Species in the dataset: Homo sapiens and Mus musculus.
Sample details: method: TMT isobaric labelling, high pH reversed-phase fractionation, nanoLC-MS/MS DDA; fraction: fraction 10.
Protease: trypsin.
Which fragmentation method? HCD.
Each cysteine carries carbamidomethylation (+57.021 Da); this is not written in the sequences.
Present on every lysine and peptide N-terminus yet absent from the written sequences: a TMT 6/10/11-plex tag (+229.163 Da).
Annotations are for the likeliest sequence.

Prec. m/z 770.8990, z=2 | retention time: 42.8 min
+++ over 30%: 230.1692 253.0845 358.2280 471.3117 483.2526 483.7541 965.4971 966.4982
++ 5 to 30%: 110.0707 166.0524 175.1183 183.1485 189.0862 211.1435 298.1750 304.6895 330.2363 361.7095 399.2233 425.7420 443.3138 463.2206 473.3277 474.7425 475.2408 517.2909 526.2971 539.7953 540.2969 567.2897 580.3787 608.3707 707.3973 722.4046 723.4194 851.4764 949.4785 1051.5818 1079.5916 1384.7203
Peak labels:
mz,ion
166.0524,y1
253.0845,y2
463.2206,y4
358.2280,b1
471.3117,b2
608.3707,b3
425.7420,b5²⁺
965.4971,b6
483.2526,b6²⁺
539.7953,b7²⁺
189.0862,y2-CH4SO
399.2233,y4-CH4SO
474.7425,b6-NH3²⁺
330.2363,a1
443.3138,a2
580.3787,a3
183.1485,internal LP-CO
211.1435,internal LP
298.1750,internal PLS
110.0707,Imm-H
230.1692,tag ion
540.2969,b7²⁺ M+1
Possible peptides:
1) QIHNQDLPLSM(ox) (0.99)
PTMs: oxidation on M11 | Bonds covered: 8 of 10 | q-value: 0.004 | Precursor neutral mass: 1539.783 Da | Residues whose order the peaks leave open: N4-Q5, P8-L9